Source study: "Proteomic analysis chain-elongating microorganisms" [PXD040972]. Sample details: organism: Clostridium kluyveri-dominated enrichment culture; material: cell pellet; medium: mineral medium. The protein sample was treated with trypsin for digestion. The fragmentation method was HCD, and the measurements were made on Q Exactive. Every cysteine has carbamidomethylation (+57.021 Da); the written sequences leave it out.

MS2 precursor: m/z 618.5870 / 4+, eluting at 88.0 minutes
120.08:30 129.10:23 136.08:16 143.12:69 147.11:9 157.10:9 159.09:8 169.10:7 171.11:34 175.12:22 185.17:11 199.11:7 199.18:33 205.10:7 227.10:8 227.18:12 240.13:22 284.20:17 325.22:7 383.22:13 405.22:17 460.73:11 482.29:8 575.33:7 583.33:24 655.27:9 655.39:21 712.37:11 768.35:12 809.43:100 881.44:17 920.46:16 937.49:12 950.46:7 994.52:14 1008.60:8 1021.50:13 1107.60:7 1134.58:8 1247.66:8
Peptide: AVIITDSDHVILSAVQPETVAHR (prob. 0.90)
Elemental formula: C108H179N31O35
Precursor mass error: +0.4 ppm
Matched intensity: 61%
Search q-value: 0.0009
Observed mass: 2470.319 Da
Residues whose order the peaks leave open: A1-V2, I4-S13, A14-V15, A21-H22
Explained peaks: 143.12 -> a2; 171.11 -> b2; 175.12 -> y1; 199.11 -> internal PE-CO; 199.18 -> internal II-CO; 227.10 -> internal PE; 227.18 -> internal II; 284.20 -> b3; 383.22 -> y3; 405.22 -> y7^2; 460.73 -> y8-NH3^2; 482.29 -> y4; 583.33 -> y5; 712.37 -> y6; 809.43 -> y7; 920.46 -> y8-NH3; 937.49 -> y8; 1107.60 -> y10